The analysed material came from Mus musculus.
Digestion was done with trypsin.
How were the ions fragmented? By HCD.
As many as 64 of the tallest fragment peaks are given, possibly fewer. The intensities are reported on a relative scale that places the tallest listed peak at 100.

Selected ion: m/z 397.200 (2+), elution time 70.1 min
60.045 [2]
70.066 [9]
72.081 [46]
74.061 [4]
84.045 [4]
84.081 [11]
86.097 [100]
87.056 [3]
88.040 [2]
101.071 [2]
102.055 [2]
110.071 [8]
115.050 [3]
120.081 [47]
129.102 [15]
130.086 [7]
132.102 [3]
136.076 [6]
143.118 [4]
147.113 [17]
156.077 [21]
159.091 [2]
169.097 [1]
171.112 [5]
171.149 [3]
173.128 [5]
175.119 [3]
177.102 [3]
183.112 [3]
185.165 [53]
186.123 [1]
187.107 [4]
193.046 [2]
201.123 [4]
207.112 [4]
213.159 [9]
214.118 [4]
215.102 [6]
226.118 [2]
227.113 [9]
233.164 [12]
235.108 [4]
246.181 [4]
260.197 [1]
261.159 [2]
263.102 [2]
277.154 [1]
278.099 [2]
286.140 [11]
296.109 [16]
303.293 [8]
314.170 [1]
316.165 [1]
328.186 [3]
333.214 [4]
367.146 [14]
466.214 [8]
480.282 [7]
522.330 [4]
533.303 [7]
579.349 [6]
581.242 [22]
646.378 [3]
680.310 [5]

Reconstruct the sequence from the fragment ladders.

The neutral mass is 792.385 Da for the 2+ precursor at m/z 397.200.

Series: y; read from: C-terminus; start: water plus a proton (19.018):
y1 147.113: +128.095 = K
y2 296.109: +148.996 = C(+45.99)
y3 367.146: +71.037 = A
y4 466.214: +99.068 = V
y5 581.242: +115.028 = D
y6 680.310: +99.068 = V
Delta mass, final y ion to intact peptide (MH+): 113.08 = L/I

b series, N-terminal end first, starting from the mass of a proton (1.007):
b2 213.159: +212.152 = tentatively L/I + V, order unknown
b3 328.186: +115.027 = D

The peptide assignment is LVDVAC[+45.9877]K, for which the calculated mass is 792.387 Da. Caveat: nothing in these steps tells L from I.

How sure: secure, 99%
Fragment matches: 86.097 [immonium L/I], 185.165 [a2], 72.081 [immonium V], 581.242 [y5], 147.113 [y1], 296.109 [y2], 129.102 [y1-H2O], 367.146 [y3], 286.140 [int DVA], 84.081 [immonium K-NH3], 213.159 [b2], 466.214 [y4], 480.282 [b5-H2O], 130.086 [y1-NH3], 215.102 [int VD], 680.310 [y6], 171.112 [int VA], 187.107 [int VD-CO], 143.118 [int VA-CO], 328.186 [b3], 88.040 [immonium D], 278.099 [y2-H2O], 314.170 [int VDV]